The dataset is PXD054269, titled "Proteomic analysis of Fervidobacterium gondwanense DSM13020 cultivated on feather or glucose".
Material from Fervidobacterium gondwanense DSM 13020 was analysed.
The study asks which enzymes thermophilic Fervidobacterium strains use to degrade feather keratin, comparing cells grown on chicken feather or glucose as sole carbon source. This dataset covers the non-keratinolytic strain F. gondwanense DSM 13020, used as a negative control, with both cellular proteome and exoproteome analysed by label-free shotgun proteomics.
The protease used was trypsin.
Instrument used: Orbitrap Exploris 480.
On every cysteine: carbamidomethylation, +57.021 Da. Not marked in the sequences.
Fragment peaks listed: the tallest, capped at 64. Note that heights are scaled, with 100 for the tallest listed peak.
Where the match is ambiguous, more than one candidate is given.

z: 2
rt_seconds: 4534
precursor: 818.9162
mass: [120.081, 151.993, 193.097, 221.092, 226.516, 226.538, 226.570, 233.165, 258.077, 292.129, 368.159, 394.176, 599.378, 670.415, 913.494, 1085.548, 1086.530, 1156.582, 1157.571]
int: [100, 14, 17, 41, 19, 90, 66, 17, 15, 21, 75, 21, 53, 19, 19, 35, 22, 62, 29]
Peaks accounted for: 599.378 y5, 670.415 y6, 913.494 y9, 1085.548 y11, 1156.582 y12, 221.092 b2, 368.159 b3, 193.097 a2, 120.081 imm. F
Suggested sequence: GYFIAGDGADAPELIK
Estimated confidence: 90%
Theoretical neutral mass: 1635.8144 Da
Precursor mass error: +2.1 ppm
Intensity explained: 57%
Backbone bonds with an ion: 7 of 15
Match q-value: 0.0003
Neutral mass: 1635.818 Da
Residues whose order the peaks leave open: G1-Y2, G6-D7, G8-D10, P12-K16